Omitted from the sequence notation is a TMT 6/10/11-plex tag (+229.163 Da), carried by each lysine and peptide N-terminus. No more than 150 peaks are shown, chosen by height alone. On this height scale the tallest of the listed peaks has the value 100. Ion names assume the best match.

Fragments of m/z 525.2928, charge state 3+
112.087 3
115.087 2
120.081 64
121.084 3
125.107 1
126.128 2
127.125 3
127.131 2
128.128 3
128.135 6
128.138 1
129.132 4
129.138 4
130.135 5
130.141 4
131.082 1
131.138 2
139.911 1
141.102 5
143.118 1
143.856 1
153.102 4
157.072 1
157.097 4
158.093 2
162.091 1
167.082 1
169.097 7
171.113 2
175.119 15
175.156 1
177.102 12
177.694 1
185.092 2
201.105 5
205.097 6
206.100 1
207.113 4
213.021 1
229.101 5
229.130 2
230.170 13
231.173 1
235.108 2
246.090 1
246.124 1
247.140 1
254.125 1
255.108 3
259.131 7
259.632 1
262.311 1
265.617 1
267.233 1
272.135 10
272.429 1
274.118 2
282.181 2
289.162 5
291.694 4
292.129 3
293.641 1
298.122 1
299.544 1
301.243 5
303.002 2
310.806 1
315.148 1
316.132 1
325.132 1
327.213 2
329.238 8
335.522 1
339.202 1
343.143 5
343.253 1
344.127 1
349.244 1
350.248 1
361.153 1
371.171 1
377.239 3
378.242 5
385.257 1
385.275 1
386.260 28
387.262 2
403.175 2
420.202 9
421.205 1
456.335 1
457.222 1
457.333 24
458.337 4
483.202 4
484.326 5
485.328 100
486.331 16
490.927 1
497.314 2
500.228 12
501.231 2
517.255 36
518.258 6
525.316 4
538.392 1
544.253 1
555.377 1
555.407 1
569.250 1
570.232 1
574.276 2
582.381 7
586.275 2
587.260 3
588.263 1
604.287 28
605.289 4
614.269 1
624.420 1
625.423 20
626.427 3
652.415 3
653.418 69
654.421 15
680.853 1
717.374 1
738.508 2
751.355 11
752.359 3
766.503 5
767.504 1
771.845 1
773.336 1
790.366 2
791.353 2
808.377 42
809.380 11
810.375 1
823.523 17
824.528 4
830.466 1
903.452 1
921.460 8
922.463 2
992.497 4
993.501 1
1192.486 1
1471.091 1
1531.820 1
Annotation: 175.12 y1, 289.16 y2, 420.20 y3, 517.26 y4, 259.13 y4 2+, 604.29 y5, 751.36 y6, 808.38 y7, 921.46 y8, 992.50 y9, 329.24 b1, 386.26 b2, 485.33 b3, 582.38 b4, 653.42 b5, 766.50 b6, 823.52 b7, 158.09 y1-NH3, 272.14 y2-NH3, 403.18 y3-NH3, 500.23 y4-NH3, 586.28 y5-H2O, 587.26 y5-NH3, 293.64 y5-H2O 2+, 790.37 y7-H2O, 791.35 y7-NH3, 903.45 y8-H2O, 301.24 a1, 457.33 a3, 625.42 a5, 738.51 a6, 141.10 internal PA-CO, 143.12 internal LG-CO, 157.10 internal GV, 167.08 internal SP-H2O, 169.10 internal PA, 171.11 internal LG, 177.10 internal GF-CO, 185.09 internal SP, 201.11 internal PM-CO, 205.10 internal GF, 207.11 internal FS-CO, 229.10 internal PM, 235.11 internal FS, 246.09 internal MN, 274.12 internal GFS-H2O, 282.18 internal PAL, 292.13 internal GFS, 298.12 internal SPM-H2O, 316.13 internal SPM, 339.20 internal PALG, 343.14 internal PMN, 112.09 immonium R-NH3, 120.08 immonium F, 230.17 tag ion, 126.13 reporter ion, 127.13 reporter ion, 127.13 reporter ion, 128.13 reporter ion, 128.14 reporter ion, 128.14 reporter ion, 129.13 reporter ion, 129.14 reporter ion, 130.14 reporter ion, 130.14 reporter ion, 131.14 reporter ion, 121.08 immonium F iso1, 206.10 internal GF iso1, 231.17 tag ion iso1, 259.63 y4 2+ iso1, 387.26 b2 iso1, 421.21 y3 iso1, 458.34 a3 iso1, 486.33 b3 iso1, 501.23 y4-NH3 iso1, 518.26 y4 iso1, 588.26 y5-NH3 iso1, 605.29 y5 iso1, 626.43 a5 iso1, 654.42 b5 iso1, 752.36 y6 iso1, 767.50 b6 iso1, 809.38 y7 iso1, 810.38 y7 iso2, 824.53 b7 iso1, 922.46 y8 iso1, 993.50 y9 iso1
Putative peptide: VGVPALGFSPMNR (0.99)
PTMs: only the fixed ones | Elemental formula: C68[13C]4H117N18[15N]O18S | Mass error: -5.3 ppm | Backbone bonds with an ion: 12 of 12 | Protein: N-acyl-aliphatic-L-amino acid amidohydrolase (ACY1, F6R8T8)

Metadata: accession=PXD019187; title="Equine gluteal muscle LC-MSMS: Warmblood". Sampled organism(s): Equus caballus. Digestion was done with trypsin. Instrument: Q Exactive HF.